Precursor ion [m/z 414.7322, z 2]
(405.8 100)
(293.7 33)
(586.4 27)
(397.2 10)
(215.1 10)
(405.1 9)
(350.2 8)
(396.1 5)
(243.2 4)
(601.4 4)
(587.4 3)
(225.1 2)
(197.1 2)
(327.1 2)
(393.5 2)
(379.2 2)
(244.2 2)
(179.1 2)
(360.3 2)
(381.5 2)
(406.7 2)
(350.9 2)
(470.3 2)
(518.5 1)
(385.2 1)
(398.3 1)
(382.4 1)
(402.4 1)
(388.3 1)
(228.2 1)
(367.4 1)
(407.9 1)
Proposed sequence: EIPEKGR (prob. 90%)
Chemical formula: C35H61N11O12
Matched intensity: 76%
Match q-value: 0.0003
Protein match: Peptidase, M24 family (CD630_26130, Q182U6)
Peak identities:
(405.8 100) "p-H2O^2"
(293.7 33) "y(5)^2"
(586.4 27) "y(5)"
(397.2 10) "?"
(215.1 10) "a(2) or y(2)-NH3"
(405.1 9) "?"
(350.2 8) "y(6)^2"
(396.1 5) "?"
(243.2 4) "b(2)"
(601.4 4) "?"
(587.4 3) "y(5)+i"
(225.1 2) "b(2)-H2O"
(197.1 2) "?"
(327.1 2) "?"
(393.5 2) "?"
(379.2 2) "?"
(244.2 2) "?"
(179.1 2) "?"
(360.3 2) "?"
(381.5 2) "?"
(406.7 2) "?"
(350.9 2) "?"
(470.3 2) "?"
(518.5 1) "?"
(385.2 1) "?"
(398.3 1) "?"
(382.4 1) "?"
(402.4 1) "?"
(388.3 1) "?"
(228.2 1) "?"
(367.4 1) "?"
(407.9 1) "?"

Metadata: The sample analysed here came from Clostridioides difficile 630. Conditions of this sample: strain: 630Δerm; material: cells; extract: cytosolic protein fraction; medium: brain heart infusion (BHI) complex medium; time: late exponential phase; internal standard: 15N-labelled cells grown on 15N-CDCM. Digestion of the proteins employed trypsin. MS instrument: LTQ Orbitrap Velos | fragmentation: CID. Fragment masses are of low resolution, good to about 0.5 m/z.